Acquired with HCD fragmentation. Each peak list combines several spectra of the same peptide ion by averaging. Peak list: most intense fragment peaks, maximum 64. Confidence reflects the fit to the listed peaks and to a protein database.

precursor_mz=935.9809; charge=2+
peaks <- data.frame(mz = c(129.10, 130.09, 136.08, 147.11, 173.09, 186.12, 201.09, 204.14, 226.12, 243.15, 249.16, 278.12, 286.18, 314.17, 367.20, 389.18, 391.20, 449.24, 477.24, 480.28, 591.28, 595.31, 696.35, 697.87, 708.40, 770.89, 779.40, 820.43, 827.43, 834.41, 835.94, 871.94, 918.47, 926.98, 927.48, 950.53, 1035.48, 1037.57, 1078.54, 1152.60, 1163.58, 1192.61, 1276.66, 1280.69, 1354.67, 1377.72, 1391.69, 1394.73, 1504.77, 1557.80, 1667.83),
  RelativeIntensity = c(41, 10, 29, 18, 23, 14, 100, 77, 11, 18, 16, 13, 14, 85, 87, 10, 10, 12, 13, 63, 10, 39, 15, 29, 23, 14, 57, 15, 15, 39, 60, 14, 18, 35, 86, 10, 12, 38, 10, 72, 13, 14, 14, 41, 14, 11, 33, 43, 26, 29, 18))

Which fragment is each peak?
147.11: y1+ | 204.14: y2+ | 367.20: y3+ | 480.28: y4+ | 595.31: y5+ | 708.40: y6+ | 950.53: y8+ | 1037.57: y9+ | 1152.60: y10+ | 1280.69: y11+ | 1394.73: y12+ | 697.87: y12++ | 1557.80: y13+ | 779.40: y13++ | 835.94: y14++ | 201.09: b2+ | 314.17: b3+ | 477.24: b4+ | 591.28: b5+ | 834.41: b7+ | 1035.48: b9+ | 1163.58: b10+ | 1276.66: b11+ | 1391.69: b12+ | 696.35: b12++ | 1504.77: b13+ | 1667.83: b14+ | 129.10: y1-H2O+ | 130.09: y1-NH3+ | 186.12: y2-H2O+ | 770.89: y13-NH3++ | 827.43: y14-NH3++ | 173.09: a2+ | 286.18: a3+ | 449.24: a4+ | 926.98: prec-H2O++ | 927.48: prec-NH3++ | 243.15: int. NK | 278.12: int. YN | 391.20: int. IYN | 136.08: imm Y

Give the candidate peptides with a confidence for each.
1) AEIYNKDSNKLDLYGK, near certain, 99%

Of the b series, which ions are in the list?
b2, b3, b4, b5, b7, b9, b10, b11, b12, b13 and b14.

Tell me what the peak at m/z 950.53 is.
The signal at m/z 950.53 corresponds to y8+, namely the last 8 residues (NKLDLYGK), charge 1+.

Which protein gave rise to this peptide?
Putative outer membrane porin protein NmpC (nmpC, P21420), residues 24 to 39.

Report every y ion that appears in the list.
y1, y2, y3, y4, y5, y6, y8, y9, y10, y11, y12, y13 and y14.